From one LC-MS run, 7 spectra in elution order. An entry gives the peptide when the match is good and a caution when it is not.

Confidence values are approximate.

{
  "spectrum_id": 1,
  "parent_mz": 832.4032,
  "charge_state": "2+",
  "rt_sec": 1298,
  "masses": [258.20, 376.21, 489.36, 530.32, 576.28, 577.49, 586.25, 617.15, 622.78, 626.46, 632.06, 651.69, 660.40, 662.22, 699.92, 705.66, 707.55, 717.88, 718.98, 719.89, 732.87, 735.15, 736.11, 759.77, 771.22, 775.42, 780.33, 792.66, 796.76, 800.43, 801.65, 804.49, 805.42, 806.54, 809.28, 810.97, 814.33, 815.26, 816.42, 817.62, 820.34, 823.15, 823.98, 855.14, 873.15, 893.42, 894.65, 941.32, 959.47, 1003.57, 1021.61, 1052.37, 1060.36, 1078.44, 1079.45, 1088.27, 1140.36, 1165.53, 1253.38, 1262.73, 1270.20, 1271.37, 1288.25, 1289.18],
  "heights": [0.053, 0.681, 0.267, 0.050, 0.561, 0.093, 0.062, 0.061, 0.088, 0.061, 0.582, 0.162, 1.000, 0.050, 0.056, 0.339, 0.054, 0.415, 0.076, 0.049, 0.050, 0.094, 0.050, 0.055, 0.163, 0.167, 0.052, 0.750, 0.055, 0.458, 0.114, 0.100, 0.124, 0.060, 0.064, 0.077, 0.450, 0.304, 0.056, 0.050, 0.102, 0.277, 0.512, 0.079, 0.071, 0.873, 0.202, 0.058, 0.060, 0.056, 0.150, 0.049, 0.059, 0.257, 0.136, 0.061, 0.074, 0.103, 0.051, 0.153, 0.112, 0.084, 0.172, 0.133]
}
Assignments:
- 376.21: y(1)+
- 489.36: y(2)+
- 576.28: y(3)+
- 586.25: b(6)+
- 622.78: y(10)-H2O++
- 632.06: y(10)++
- 660.40: y(11)++
- 705.66: y(4)+
- 717.88: y(12)++
- 771.22: b(8)+
- 775.42: y(5)-NH3+ or y(13)++
- 792.66: y(5)+
- 823.15: prec-H2O++
- 855.14: b(9)-NH3+
- 893.42: y(6)+
- 941.32: b(10)-H2O+
- 959.47: b(10)+
- 1003.57: y(7)-H2O+
- 1021.61: y(7)+
- 1078.44: y(8)+
- 1079.45: y(8)+ iso1
- 1088.27: b(11)+
- 1165.53: y(9)+
- 1262.73: y(10)+
- 1288.25: b(13)+
- 1289.18: b(13)+ iso1
Call: NDDGPSGQTSESLK[TMT6plex] - secure, 99%

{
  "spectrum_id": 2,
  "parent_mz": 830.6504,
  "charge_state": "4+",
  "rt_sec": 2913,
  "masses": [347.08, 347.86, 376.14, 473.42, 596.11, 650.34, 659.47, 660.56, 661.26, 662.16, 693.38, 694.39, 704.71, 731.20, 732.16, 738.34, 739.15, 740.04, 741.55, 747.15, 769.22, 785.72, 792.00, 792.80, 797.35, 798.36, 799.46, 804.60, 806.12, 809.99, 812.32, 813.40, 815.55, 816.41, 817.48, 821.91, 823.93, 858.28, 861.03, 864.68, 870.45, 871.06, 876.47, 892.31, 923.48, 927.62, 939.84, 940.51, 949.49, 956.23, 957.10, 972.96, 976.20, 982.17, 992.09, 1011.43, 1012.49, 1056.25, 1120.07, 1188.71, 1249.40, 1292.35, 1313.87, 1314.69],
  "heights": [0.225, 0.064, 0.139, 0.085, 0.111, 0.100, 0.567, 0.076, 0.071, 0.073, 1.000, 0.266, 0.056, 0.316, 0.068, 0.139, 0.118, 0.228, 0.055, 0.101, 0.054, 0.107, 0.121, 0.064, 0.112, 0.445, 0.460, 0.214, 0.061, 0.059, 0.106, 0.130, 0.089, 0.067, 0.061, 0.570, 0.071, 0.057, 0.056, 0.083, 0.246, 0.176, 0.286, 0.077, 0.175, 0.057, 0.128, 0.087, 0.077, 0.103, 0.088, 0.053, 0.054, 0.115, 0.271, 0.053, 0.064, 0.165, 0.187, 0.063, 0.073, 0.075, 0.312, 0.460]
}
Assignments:
- 347.08: y(4)++
- 376.14: y(1)+
- 596.11: y(3)+
- 659.47: b(11)++
- 693.38: y(4)+
- 694.39: y(4)+ iso1
- 704.71: y(11)++
- 731.20: b(5)+
- 732.16: b(5)+ iso1
- 792.00: b(14)++
- 799.46: y(21)+++
- 949.49: y(7)-NH3+
- 956.23: b(17)++
- 992.09: b(18)++
- 1056.25: b(19)++
- 1120.07: b(20)++
- 1249.40: b(23)++
- 1313.87: b(24)++
Call: [TMT6plex]-EGDAEPPPHSAPPASNQAQQN[Deamidated]GSEPGYK[TMT6plex] - favoured, 80%

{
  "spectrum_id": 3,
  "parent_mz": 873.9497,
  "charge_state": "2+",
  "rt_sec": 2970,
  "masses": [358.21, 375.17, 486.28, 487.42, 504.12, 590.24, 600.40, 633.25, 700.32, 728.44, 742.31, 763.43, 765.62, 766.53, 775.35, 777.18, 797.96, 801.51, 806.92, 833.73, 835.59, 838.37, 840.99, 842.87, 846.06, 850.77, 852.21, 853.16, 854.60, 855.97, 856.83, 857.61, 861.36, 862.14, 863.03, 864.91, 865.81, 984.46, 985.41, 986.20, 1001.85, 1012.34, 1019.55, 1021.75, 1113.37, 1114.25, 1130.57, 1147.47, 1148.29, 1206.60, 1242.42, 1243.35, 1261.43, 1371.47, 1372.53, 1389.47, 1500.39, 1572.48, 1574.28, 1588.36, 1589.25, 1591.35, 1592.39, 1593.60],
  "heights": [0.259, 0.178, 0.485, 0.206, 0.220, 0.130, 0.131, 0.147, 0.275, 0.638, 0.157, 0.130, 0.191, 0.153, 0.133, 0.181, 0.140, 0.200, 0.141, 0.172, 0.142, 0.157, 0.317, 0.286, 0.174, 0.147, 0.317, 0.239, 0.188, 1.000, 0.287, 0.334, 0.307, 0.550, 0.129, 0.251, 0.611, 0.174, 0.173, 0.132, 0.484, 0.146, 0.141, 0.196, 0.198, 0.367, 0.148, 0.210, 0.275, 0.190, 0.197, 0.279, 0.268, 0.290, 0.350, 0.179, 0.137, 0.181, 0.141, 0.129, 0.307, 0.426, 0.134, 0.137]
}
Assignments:
- 358.21: b(1)+
- 375.17: y(3)+
- 486.28: b(2)+
- 487.42: b(2)+ iso1
- 504.12: y(4)+
- 633.25: y(5)+
- 700.32: a(4)+
- 728.44: b(4)+
- 838.37: b(5)-H2O+
- 984.46: b(6)+
- 1113.37: b(7)+
- 1130.57: y(9)-NH3+
- 1147.47: y(9)+
Call: [TMT6plex]-QQLEQQEEELSR isolated at M+1 - secure, 98%

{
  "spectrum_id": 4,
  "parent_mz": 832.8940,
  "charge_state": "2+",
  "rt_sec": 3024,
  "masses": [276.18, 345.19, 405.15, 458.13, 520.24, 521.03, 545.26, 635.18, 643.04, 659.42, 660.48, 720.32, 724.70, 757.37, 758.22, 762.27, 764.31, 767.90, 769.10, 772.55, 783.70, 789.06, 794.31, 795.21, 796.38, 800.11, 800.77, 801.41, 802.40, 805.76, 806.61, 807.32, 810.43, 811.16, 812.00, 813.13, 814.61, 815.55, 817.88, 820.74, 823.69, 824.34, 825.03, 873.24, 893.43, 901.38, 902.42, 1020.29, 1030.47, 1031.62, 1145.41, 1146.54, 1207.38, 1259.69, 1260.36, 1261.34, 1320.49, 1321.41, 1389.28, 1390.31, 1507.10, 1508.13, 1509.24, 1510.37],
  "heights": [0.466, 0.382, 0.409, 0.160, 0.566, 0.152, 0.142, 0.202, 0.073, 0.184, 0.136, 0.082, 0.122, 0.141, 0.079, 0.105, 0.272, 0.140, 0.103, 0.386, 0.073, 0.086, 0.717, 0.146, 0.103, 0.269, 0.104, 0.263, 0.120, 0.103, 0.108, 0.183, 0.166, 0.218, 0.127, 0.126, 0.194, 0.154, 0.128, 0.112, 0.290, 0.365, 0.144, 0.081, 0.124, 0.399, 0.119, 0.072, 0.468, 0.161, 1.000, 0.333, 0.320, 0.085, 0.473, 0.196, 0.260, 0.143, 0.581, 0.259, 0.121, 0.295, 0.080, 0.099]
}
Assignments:
- 276.18: y(2)+
- 345.19: b(1)+
- 405.15: y(3)+
- 458.13: b(2)+
- 520.24: y(4)+
- 545.26: b(3)+
- 635.18: y(5)+
- 659.42: b(4)+
- 764.31: y(6)+
- 772.55: b(5)+
- 823.69: prec-H2O++
- 893.43: y(7)+
- 901.38: b(6)+
- 902.42: b(6)+ iso1
- 1030.47: b(7)+
- 1031.62: b(7)+ iso1
- 1145.41: b(8)+
- 1146.54: b(8)+ iso1
- 1207.38: y(10)+
- 1260.36: b(9)+
- 1261.34: b(9)+ iso1
- 1320.49: y(11)+
- 1321.41: y(11)+ iso1
Call: [TMT6plex]-DISNLEEN[Deamidated]DETR - secure, 99%

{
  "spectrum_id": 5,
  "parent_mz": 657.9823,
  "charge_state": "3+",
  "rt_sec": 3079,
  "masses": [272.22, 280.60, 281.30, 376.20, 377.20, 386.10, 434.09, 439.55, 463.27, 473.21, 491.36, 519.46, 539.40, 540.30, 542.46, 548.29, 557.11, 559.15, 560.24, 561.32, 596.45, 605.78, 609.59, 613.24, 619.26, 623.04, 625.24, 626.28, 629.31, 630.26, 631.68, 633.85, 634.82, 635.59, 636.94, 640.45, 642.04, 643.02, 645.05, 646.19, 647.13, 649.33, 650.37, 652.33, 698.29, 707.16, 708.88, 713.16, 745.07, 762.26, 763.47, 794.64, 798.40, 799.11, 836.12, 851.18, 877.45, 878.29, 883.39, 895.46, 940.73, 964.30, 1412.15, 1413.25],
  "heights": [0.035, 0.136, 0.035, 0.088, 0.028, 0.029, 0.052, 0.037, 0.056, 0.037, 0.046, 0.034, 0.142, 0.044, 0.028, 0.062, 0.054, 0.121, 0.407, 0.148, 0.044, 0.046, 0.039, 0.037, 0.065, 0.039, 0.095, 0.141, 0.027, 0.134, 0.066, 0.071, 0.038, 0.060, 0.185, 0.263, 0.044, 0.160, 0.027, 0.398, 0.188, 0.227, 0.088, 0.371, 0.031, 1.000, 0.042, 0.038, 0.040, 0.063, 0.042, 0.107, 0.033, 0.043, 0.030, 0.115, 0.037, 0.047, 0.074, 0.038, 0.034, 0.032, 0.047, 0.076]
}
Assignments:
- 280.60: y(3)++
- 376.20: y(1)+
- 377.20: y(1)+ iso1
- 463.27: y(2)+
- 539.40: y(8)++ or b(8)-H2O++
- 548.29: b(8)++
- 560.24: y(3)+
- 561.32: y(3)+ iso1
- 605.78: b(9)++
- 625.24: prec-H3PO4+++
- 629.31: y(4)-H2O+
- 630.26: y(4)-NH3+
- 707.16: b(11)++
- 762.26: y(5)+
- 877.45: y(6)+
- 878.29: b(6)-NH3+
- 895.46: b(6)+
- 964.30: b(7)-H2O+
Call: [TMT6plex]-S[Phospho]PSADQSLDDSPSK[TMT6plex] - favoured, 65% / [TMT6plex]-SPS[Phospho]ADQSLDDSPSK[TMT6plex] - outside chance, 20%

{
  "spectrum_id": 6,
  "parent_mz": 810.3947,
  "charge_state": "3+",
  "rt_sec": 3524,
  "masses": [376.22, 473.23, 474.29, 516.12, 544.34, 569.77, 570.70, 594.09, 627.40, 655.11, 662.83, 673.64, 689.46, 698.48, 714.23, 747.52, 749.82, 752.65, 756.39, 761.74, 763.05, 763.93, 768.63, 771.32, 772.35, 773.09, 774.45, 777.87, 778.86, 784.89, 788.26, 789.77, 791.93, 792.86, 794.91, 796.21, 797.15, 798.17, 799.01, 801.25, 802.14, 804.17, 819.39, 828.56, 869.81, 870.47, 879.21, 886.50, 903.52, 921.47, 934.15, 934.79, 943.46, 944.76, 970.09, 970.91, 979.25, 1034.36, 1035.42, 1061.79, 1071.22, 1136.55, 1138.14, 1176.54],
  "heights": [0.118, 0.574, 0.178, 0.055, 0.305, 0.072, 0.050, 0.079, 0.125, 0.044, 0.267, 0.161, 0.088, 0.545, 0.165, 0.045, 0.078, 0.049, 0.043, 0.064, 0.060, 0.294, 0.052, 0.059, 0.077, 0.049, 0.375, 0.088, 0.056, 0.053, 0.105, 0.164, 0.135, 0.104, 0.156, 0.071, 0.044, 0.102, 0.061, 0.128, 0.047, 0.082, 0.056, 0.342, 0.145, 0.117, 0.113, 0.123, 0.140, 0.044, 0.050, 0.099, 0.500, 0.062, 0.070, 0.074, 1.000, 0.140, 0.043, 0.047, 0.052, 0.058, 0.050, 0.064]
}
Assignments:
- 376.22: y(1)+
- 473.23: y(2)+
- 474.29: y(2)+ iso1
- 544.34: y(3)+
- 569.77: b(8)++
- 627.40: b(9)++
- 662.83: b(10)++
- 673.64: y(4)+
- 689.46: b(11)-H2O++
- 698.48: b(11)++
- 714.23: b(4)+
- 756.39: y(5)-H2O+
- 763.93: b(12)++
- 771.32: b(5)+
- 772.35: y(12)++
- 774.45: y(5)+
- 828.56: b(13)++
- 869.81: b(14)-H2O++
- 879.21: b(14)++
- 886.50: b(6)+ or y(6)-NH3+
- 903.52: y(6)+
- 943.46: b(15)++
- 979.25: b(16)++ or y(16)++
- 1034.36: y(7)+
- 1035.42: y(7)+ iso1
- 1176.54: y(9)+
Call: [TMT6plex]-QNLEGDHN[Deamidated]DAAMETEAPK[TMT6plex] - probable, 95%

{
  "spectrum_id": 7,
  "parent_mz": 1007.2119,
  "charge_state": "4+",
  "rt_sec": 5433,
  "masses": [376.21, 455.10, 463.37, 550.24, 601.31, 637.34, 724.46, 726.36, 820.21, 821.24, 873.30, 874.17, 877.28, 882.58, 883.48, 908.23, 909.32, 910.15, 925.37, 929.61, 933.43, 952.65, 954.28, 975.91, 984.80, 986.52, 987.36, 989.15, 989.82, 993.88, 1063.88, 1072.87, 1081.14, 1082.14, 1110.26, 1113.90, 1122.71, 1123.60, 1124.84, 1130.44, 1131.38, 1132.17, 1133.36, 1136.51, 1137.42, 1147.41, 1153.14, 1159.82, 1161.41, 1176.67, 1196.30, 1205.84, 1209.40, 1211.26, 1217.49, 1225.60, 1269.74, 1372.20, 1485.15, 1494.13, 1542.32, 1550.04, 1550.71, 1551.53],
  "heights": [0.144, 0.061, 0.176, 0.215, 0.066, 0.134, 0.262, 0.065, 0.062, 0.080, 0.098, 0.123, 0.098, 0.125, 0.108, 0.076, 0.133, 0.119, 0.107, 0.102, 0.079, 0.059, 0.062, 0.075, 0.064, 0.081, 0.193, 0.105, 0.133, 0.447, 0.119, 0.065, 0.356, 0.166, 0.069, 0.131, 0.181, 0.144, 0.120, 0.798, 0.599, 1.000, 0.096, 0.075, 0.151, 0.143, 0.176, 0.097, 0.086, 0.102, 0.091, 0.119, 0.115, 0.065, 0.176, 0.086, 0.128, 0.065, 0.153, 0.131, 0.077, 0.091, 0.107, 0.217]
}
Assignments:
- 376.21: y(1)+
- 455.10: b(6)++
- 463.37: y(2)+ or y(7)++
- 550.24: y(3)+
- 637.34: y(4)+
- 724.46: y(5)+
- 726.36: b(11)++
- 821.24: y(6)-NH3+
- 882.58: y(15)++
- 909.32: b(6)+
- 925.37: y(7)+
- 929.61: b(14)++
- 933.43: y(16)++
- 1081.14: b(17)++
- 1122.71: b(18)-H2O++
- 1485.15: b(25)-H2O++
- 1494.13: b(25)++
- 1550.71: b(26)++
Call: [TMT6plex]-EHQEGVPNSDEGYWDSTTPGPEEESISNSSSSK[TMT6plex] isolated at M+1 - probable, 90%

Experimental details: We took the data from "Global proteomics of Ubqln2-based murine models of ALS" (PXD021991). The study's record names Homo sapiens and Mus musculus. Sample details: material: hippocampus; tmt channels: Ubqln2 knockout and wild type littermates mixed; method: TMT10-plex SPS-MS3, Orbitrap Fusion; fraction: 4. Digestion of the proteins employed trypsin. Fragmentation was carried out by CID. Low-resolution MS/MS; allow 0.5 m/z on fragment masses.